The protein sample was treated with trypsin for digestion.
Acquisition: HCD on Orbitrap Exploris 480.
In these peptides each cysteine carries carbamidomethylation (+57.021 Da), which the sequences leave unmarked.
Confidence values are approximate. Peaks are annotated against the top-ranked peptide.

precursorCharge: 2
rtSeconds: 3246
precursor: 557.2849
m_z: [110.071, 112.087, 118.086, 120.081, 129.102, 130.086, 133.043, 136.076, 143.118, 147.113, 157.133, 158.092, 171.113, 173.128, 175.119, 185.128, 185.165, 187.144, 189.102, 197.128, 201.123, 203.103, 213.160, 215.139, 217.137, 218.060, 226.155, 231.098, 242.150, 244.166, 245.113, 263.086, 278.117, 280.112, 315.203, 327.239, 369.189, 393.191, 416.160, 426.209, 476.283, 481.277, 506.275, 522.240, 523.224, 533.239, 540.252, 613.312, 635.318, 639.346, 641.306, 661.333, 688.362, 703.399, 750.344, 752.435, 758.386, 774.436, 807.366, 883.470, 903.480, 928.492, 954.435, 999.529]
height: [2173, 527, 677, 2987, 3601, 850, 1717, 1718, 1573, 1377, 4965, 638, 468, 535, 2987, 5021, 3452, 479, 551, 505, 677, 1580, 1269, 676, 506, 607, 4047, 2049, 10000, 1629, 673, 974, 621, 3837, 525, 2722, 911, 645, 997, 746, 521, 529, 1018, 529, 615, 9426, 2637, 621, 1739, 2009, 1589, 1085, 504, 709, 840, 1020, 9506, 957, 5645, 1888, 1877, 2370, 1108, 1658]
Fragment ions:
m/z 175.119: y1
m/z 476.283: y4
m/z 639.346: y5
m/z 752.435: y6
m/z 883.470: y7
m/z 231.098: b2
m/z 158.092: y1-NH3
m/z 203.103: a2
m/z 112.087: immonium R-NH3
m/z 136.076: immonium Y
Sequence: TEMIYSTLR
Posterior probability: 0.90
Theoretical neutral mass: 1112.5536 Da
Share of listed intensity explained: 12%
Stretches of unproven order: T1-E2, S6-L8
Probably mixed in: IAGLPKPTGCV (2+), giving y1 118.086, b2 185.128, b3 242.150, y2 278.117, y5 533.239, y6 661.333, y7 758.386, y9 928.492, y10 999.529